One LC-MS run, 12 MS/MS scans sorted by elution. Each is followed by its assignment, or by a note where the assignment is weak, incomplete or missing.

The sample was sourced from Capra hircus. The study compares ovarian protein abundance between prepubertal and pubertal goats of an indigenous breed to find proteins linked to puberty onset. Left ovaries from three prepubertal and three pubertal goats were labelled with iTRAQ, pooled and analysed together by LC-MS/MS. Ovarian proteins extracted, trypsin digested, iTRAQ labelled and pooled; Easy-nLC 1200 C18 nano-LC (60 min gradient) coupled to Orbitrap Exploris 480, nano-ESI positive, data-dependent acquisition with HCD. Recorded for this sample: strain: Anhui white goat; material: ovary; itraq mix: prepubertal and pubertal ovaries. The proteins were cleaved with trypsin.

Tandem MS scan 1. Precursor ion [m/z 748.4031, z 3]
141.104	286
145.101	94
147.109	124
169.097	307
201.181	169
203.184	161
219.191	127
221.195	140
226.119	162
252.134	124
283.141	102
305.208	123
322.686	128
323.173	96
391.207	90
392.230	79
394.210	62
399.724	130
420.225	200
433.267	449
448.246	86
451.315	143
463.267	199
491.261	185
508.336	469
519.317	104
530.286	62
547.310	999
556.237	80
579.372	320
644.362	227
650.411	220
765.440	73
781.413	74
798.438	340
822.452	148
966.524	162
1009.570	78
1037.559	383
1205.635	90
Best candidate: (itraq8)-QNPPGPAAPAGGTGDAAGK(itraq8) selected as M+1 - 0.98
Matched intensity: 69%; From protein: Pro-apoptotic WT1 regulator (PAWR, A0A452EJ83); Residues: 33-51; Order taken from the database: P4-G5, P6-A7, P9-T13
Peaks accounted for: internal PA at 169.10, internal GPA at 226.12, internal PPG at 252.13, internal PAGG at 283.14, intact tag at 305.21, b1 at 433.27, y1 at 451.32, internal PPGPAA at 491.26, y2 at 508.34, a2 at 519.32, b2-17 at 530.29, b2 at 547.31, y3 at 579.37, b3 at 644.36, y4 at 650.41, y5 at 765.44, b5-17 at 781.41, b5 at 798.44, y6 at 822.45, b7 at 966.52, a8 at 1009.57, b8 at 1037.56

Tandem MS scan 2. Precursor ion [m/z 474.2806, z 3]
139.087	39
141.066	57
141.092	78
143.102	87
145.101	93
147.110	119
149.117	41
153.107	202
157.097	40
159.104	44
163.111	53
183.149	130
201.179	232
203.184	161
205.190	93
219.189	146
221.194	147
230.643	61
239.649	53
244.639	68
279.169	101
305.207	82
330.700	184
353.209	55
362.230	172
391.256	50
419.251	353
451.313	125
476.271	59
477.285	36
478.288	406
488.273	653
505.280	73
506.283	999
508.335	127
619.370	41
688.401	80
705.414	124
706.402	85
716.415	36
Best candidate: (itraq8)-GGSPLNT(-h2o)GK(itraq8) - 0.85
Mass error: -6.7 ppm; Matched intensity: 56%; Order taken from the database: P4-L5, N6-T7
Peaks accounted for: internal T(-h2o)G at 141.07, intact tag at 305.21, y4(2+) at 353.21, b1 at 362.23, a2 at 391.26, b2 at 419.25, y1 at 451.31, a3 at 478.29, b3-18 at 488.27, b3 at 506.28, y2 at 508.34, y4 at 705.41, b5 at 716.42

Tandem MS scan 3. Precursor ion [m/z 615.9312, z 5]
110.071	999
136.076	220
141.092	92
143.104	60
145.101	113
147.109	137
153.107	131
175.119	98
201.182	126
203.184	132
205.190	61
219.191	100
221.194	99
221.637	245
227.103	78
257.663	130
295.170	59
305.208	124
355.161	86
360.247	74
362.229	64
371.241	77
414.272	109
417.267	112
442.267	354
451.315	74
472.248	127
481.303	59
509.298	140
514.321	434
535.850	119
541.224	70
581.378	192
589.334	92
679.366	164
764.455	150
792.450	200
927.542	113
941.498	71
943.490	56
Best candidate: (itraq8)-HFPEAGIHYADSTTGDGK(itraq8)PLPVR selected as M+2 - 0.75
Peaks accounted for: H immonium at 110.07, Y immonium at 136.08, y1 at 175.12, b1(2+) at 221.64, internal PE at 227.10, b2(2+) at 295.17, internal PEAG at 355.16, y3 at 371.24, a1 at 414.27, b1 at 442.27, b6(2+) at 472.25, y7(2+) at 535.85, y5 at 581.38, b2 at 589.33, b6 at 943.49

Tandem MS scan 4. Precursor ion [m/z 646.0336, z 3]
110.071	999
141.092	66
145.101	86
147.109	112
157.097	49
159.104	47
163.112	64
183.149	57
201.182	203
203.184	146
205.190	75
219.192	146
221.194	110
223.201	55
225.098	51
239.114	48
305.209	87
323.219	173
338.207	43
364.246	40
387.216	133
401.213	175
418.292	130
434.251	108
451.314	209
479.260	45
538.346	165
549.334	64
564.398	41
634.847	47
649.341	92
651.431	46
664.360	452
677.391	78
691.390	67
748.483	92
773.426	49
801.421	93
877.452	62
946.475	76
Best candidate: (itraq8)-LMDHVGTEPSIK(itraq8) selected as M+1 - 0.99
Matched intensity: 52%; Order taken from the database: V5-G6, T7-E8
Peaks accounted for: H immonium at 110.07, internal VG at 157.10, intact tag at 305.21, b4(2+) at 401.21, b1 at 418.29, y1 at 451.31, b6(2+) at 479.26, b2 at 549.33, y2 at 564.40, y3 at 651.43, b3 at 664.36, y4 at 748.48, a4 at 773.43, b4 at 801.42

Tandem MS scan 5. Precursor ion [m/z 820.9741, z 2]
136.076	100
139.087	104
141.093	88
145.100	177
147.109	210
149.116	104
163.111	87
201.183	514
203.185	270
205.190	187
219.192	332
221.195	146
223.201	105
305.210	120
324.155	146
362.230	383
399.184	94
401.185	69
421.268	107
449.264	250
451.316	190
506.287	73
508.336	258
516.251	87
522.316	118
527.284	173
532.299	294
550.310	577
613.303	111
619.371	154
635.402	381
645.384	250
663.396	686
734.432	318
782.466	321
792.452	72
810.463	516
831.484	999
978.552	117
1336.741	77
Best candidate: (itraq8)-GSTLFPPEGK(itraq8) - 0.99
Mass error: -3.6 ppm; Matched intensity: 67%; From protein: Complement factor H (CFH, A0A452FF76); Residues: 754-763; Order taken from the database: P7-E8
Peaks accounted for: intact tag at 305.21, internal PPE at 324.16, b1 at 362.23, a2 at 421.27, b2 at 449.26, y1 at 451.32, y2 at 508.34, a3 at 522.32, b3-18 at 532.30, b3 at 550.31, y3-18 at 619.37, a4 at 635.40, b4-18 at 645.38, b4 at 663.40, y4 at 734.43, a5 at 782.47, b5-18 at 792.45, b5 at 810.46, y5 at 831.48, y6 at 978.55

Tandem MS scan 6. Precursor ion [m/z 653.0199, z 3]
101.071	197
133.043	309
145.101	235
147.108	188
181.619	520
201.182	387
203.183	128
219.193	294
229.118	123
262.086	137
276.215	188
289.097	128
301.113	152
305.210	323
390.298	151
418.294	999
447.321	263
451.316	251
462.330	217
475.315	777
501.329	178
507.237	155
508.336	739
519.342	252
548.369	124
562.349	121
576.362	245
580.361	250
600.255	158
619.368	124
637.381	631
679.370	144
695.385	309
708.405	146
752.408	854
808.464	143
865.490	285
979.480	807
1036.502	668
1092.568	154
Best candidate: (itraq8)-ITC(cam)QGDLLDE(cam)K(itraq8) - 0.60; else (itraq8)-ITC(cam)QGDLLD(cam)EK(itraq8) - 0.15
The doubt is over which residue is modified.
Peaks accounted for (top candidate): Q immonium at 101.07, C(cam) immonium at 133.04, internal QGD at 301.11, intact tag at 305.21, a1 at 390.30, b1 at 418.29, y1 at 451.32, b2-18 at 501.33, b2 at 519.34, y2-18 at 619.37, y2 at 637.38, b3 at 679.37, y3 at 752.41, y4 at 865.49, b6 at 979.48, b7 at 1092.57

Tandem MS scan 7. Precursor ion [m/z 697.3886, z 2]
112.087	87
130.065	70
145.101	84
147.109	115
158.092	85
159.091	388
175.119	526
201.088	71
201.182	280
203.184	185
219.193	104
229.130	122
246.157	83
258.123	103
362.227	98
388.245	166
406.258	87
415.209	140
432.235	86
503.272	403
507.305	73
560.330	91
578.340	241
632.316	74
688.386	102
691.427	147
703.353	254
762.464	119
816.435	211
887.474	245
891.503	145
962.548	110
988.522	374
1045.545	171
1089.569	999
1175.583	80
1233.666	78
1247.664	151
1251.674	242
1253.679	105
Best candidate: (itraq8)-TTAIAEAWAR - 0.99
Mass error: -3.0 ppm; Matched intensity: 60%; Order taken from the database: none
Peaks accounted for: R-17 immonium at 112.09, y1-17 at 158.09, W immonium at 159.09, y1 at 175.12, internal AE at 201.09, y2-17 at 229.13, y2 at 246.16, internal AW at 258.12, b1 at 406.26, y3-17 at 415.21, y3 at 432.24, y4 at 503.27, b2 at 507.31, b3-18 at 560.33, b3 at 578.34, y5 at 632.32, parent-18(2+) at 688.39, b4 at 691.43, y6 at 703.35, b5 at 762.46, y7 at 816.44, y8 at 887.47, b6 at 891.50, b7 at 962.55, y9 at 988.52

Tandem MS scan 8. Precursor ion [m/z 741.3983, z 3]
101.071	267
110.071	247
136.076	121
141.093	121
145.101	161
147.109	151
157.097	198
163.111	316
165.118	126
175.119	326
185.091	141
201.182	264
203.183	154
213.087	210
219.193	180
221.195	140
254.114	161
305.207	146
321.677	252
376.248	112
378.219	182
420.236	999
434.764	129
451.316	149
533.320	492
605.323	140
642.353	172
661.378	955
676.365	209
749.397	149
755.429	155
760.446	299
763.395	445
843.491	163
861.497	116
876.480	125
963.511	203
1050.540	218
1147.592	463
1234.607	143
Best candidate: (itraq8)-AHEILPDLVC(cam)C(cam)SAK(itraq8) selected as M+1 - 0.50
Peaks accounted for: H immonium at 110.07, b3(2+) at 321.68, b1 at 376.25, b4(2+) at 378.22, b5(2+) at 434.76, y1 at 451.32, b3 at 642.35, b4 at 755.43

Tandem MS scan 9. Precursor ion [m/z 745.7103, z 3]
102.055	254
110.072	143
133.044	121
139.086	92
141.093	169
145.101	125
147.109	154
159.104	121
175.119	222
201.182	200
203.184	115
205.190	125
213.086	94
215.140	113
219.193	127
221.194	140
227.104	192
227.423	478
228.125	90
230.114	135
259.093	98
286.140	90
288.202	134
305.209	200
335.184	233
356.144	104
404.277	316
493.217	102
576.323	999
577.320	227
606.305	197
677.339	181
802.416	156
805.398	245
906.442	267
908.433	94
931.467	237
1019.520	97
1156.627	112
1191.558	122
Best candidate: (itraq8)-VGDPEELN(deam)GITQALC(cam)GTR - 0.90
Mass error: -2.9 ppm; Matched intensity: 61%; Order taken from the database: G2-D3, P4-E5, N8-G9, C15-T17
Peaks accounted for: E immonium at 102.06, C(cam) immonium at 133.04, y1 at 175.12, internal DP at 213.09, internal IT at 215.14, internal PE at 227.10, internal TQ at 230.11, internal EE at 259.09, internal LN(deam)G at 286.14, intact tag at 305.21, internal PEE at 356.14, b1 at 404.28, y4 at 493.22, b3 at 576.32, y5 at 606.31, y6 at 677.34, b5 at 802.42, y7 at 805.40, y8 at 906.44, b6 at 931.47, y9 at 1019.52, y11 at 1191.56

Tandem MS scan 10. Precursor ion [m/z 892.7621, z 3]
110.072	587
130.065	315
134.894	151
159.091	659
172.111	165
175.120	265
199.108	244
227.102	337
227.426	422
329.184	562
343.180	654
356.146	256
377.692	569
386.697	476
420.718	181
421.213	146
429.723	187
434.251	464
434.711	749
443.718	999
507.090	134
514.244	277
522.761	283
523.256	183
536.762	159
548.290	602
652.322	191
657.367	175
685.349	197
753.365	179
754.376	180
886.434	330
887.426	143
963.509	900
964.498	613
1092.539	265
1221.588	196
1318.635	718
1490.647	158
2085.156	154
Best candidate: (itraq8)-EGGHSNWLGDPEEPLTGFSWR selected as M+1 - 0.99
Matched intensity: 71%; Order taken from the database: L8-D10, P14-L15, G17-W20
Peaks accounted for: H immonium at 110.07, W immonium at 159.09, y1 at 175.12, internal PE-28 at 199.11, internal PE at 227.10, b4(2+) at 343.18, internal PEE at 356.15, b5-18(2+) at 377.69, b5(2+) at 386.70, b1 at 434.25, b6-18(2+) at 434.71, b6(2+) at 443.72, b7(2+) at 536.76, b3 at 548.29, y5 at 652.32, b4 at 685.35, y6 at 753.37, b5-18 at 754.38, b6 at 886.43, y8 at 963.51, y9 at 1092.54, y10 at 1221.59, y11 at 1318.64

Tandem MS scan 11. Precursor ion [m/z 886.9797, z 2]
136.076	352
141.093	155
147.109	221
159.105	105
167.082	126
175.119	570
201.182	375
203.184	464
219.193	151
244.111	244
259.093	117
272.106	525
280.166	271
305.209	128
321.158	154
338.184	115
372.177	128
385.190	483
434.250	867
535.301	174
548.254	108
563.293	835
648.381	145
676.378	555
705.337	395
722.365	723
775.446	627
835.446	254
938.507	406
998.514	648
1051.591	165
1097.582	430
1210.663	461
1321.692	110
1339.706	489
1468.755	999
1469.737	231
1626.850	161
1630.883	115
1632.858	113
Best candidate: (itraq8)-EELVYLPC(pam)IYR - 0.70
Peaks accounted for: Y immonium at 136.08, y1 at 175.12, internal PC(pam)-28 at 244.11, internal PC(pam) at 272.11, intact tag at 305.21, y2-17 at 321.16, y2 at 338.18, internal LPC(pam) at 385.19, b1 at 434.25, a2 at 535.30, internal YLPC(pam) at 548.25, b2 at 563.29, a3 at 648.38, b3 at 676.38, y5-17 at 705.34, y5 at 722.37, b4 at 775.45, y6 at 835.45, b5 at 938.51, y7 at 998.51, b6 at 1051.59, y8 at 1097.58, y9 at 1210.66, y10-18 at 1321.69, y10 at 1339.71

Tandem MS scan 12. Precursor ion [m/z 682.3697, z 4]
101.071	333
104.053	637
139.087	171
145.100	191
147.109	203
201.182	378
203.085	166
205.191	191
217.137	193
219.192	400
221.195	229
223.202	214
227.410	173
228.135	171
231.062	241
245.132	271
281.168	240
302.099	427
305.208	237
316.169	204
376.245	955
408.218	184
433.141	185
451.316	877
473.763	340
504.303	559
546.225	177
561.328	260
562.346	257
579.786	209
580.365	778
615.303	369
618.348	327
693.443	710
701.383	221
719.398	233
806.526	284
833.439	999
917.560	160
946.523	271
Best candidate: (itraq8)-AQGGTNIN(deam)DAMLMAVQLLEK(itraq8) - 0.65; else (itraq8)-AQGGTNINDAMLMAVQLLEK(itraq8) selected as M+1 - 0.15; else (itraq8)-AQGGTNINDAMLMAVQ(deam)LLEK(itraq8) - 0.10
Either deamidation, or the instrument picked a heavier isotope.
Peaks accounted for (top candidate): Q immonium at 101.07, M immonium at 104.05, internal AM at 203.09, internal ML-28 at 217.14, internal NI at 228.14, internal N(deam)D at 231.06, internal ML at 245.13, internal N(deam)DA at 302.10, internal AML at 316.17, b1 at 376.25, y1 at 451.32, b2 at 504.30, b3 at 561.33, y2-18 at 562.35, b4 at 618.35, y3 at 693.44, b5-18 at 701.38, b5 at 719.40, y4 at 806.53, b6 at 833.44, y5-17 at 917.56, b7 at 946.52